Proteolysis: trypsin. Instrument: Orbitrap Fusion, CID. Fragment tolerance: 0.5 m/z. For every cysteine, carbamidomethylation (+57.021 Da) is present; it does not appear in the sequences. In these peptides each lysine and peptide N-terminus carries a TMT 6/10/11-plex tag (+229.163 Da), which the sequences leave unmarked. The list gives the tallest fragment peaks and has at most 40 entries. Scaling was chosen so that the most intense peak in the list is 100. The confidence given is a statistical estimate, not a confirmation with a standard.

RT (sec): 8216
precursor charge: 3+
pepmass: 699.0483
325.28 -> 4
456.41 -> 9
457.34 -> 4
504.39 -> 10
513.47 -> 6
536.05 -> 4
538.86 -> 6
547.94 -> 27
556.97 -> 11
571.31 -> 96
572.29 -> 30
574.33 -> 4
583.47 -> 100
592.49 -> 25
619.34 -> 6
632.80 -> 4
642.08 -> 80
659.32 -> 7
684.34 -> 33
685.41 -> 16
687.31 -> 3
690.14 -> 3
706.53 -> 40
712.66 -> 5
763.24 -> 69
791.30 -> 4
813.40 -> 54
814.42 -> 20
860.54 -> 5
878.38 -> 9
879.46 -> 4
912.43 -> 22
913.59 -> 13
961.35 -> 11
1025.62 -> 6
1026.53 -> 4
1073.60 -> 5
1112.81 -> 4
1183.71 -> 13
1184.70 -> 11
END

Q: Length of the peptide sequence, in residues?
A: It contains 17 residues.

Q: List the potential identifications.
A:
#1 ILYGDSFSAVEIPEAVR: 0.99

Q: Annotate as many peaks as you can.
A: 583.47 -> b9-H2O++, 571.31 -> y5, 642.08 -> b10++, 763.24 -> b12++, 813.40 -> y7, 706.53 -> b11++, 684.34 -> y6, 572.29 -> y5 isotope, 547.94 -> b8-H2O++, 592.49 -> b9++, 912.43 -> y8, 814.42 -> y7 isotope, 685.41 -> y6 isotope, 913.59 -> y8 isotope, 1183.71 -> b9, 556.97 -> b8++, 961.35 -> b16++, 1184.70 -> b9 isotope, 878.38 -> b6, 1025.62 -> b7, 619.34 -> b3, 860.54 -> b6-H2O, 632.80 -> b10-H2O++, 1026.53 -> b7 isotope, 791.30 -> b5, 879.46 -> b6 isotope